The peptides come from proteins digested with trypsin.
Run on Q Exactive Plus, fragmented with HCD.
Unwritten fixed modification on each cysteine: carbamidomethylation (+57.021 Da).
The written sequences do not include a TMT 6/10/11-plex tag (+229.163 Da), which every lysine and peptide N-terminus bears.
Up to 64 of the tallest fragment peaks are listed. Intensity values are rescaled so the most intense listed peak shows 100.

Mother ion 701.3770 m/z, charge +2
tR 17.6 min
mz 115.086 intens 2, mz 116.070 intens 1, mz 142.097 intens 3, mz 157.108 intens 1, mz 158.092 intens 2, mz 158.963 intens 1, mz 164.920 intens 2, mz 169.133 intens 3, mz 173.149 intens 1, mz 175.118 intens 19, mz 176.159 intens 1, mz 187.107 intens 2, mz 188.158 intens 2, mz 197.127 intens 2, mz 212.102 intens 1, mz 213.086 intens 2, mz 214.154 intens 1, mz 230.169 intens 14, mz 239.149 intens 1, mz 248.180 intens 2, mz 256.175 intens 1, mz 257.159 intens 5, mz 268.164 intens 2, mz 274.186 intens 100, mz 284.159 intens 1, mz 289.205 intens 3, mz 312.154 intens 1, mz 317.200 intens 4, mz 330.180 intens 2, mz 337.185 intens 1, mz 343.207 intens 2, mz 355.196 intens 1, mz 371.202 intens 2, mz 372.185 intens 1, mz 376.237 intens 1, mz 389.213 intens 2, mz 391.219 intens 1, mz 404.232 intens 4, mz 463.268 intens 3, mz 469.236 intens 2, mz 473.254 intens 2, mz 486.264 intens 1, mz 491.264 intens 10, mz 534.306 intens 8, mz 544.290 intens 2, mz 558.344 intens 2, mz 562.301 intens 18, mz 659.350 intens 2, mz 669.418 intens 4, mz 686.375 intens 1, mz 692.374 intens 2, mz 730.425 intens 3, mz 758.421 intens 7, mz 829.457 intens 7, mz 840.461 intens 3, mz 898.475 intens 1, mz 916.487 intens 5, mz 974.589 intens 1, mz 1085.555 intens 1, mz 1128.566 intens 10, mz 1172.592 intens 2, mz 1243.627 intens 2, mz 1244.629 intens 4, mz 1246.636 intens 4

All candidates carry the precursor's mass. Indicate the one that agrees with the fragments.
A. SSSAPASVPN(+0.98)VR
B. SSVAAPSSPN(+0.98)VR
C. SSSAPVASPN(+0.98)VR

The answer is SSSAPVASPN(+0.98)VR, option C. Matched b and y ion counts: 13 for A, 10 for B and 15 for C.

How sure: secure
Fragment ions: 175.118 [y1], 274.186 [y2], 389.213 [y3], 486.264 [y4], 840.461 [y8], 1085.555 [y11], 317.200 [b1], 404.232 [b2], 491.264 [b3], 562.301 [b4], 659.350 [b5], 758.421 [b6], 829.457 [b7], 916.487 [b8], 1128.566 [b10], 157.108 [y1-H2O], 158.092 [y1-NH3], 256.175 [y2-H2O], 257.159 [y2-NH3], 371.202 [y3-H2O], 372.185 [y3-NH3], 469.236 [y4-NH3], 473.254 [b3-H2O], 544.290 [b4-H2O], 898.475 [b8-H2O], 289.205 [a1], 376.237 [a2], 463.268 [a3], 534.306 [a4], 730.425 [a6], 692.374 [precursor-H2O(2+)], 169.133 [PV-CO internal], 197.127 [PV internal], 213.086 [PN(+0.98) internal], 268.164 [APV internal], 312.154 [PN(+0.98)V internal], 355.196 [SAPV internal], 230.169 [cleaved tag]